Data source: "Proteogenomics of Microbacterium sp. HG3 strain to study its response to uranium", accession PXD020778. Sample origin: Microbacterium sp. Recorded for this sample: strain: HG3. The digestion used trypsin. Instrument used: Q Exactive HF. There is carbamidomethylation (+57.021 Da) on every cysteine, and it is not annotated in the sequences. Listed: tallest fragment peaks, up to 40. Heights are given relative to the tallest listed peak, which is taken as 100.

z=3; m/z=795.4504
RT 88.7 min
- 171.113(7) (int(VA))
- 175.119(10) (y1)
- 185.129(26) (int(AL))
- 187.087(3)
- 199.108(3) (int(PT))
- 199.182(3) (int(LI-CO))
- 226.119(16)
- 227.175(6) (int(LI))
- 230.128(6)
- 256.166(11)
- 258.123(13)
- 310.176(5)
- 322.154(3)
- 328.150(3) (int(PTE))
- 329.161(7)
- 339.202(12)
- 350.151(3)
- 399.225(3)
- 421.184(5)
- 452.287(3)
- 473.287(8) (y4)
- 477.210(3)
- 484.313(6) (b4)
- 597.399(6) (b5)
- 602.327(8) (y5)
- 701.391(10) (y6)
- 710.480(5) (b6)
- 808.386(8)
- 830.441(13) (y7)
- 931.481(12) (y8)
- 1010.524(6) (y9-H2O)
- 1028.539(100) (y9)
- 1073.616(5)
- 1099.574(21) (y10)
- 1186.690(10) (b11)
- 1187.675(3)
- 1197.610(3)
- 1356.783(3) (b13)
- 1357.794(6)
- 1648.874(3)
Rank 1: IKELIITGGFNVAPTEVENALR
Estimated probability: 90%
PTMs: none
Monoisotopic mass: 2383.3111 Da
Matched intensity: 69%
Bond coverage: 12 of 21
Observed mass: 2383.329 Da